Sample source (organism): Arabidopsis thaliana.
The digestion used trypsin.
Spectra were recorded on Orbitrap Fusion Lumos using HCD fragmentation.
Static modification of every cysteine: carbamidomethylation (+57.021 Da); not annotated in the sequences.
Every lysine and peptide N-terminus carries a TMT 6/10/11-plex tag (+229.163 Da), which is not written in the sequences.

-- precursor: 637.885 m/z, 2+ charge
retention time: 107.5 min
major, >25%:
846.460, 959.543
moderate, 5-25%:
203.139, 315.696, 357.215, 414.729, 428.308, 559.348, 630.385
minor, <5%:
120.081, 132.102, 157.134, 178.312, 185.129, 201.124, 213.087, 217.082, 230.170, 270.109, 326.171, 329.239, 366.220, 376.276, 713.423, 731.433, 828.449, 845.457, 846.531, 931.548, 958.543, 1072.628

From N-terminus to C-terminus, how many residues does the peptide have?
10 residues long.

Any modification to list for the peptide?
No modifications to list.

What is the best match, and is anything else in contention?
VVMATDLLAL (0.99)

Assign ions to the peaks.
- 132.102: y1
- 185.129: y2-H2O
- 203.139: y2
- 217.082: internal-TD
- 230.170: whole tag
- 329.239: b1
- 428.308: b2
- 559.348: b3
- 630.385: b4
- 713.423: b5-H2O
- 731.433: b5
- 828.449: b6-H2O
- 846.460: b6
- 931.548: a7
- 959.543: b7
- 1072.628: b8

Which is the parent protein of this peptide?
Glycine dehydrogenase (decarboxylating) 1, mitochondrial (GLDP1, Q94B78), residues 310 to 319 (shared; other genes: 6).

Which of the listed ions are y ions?
y1 and y2.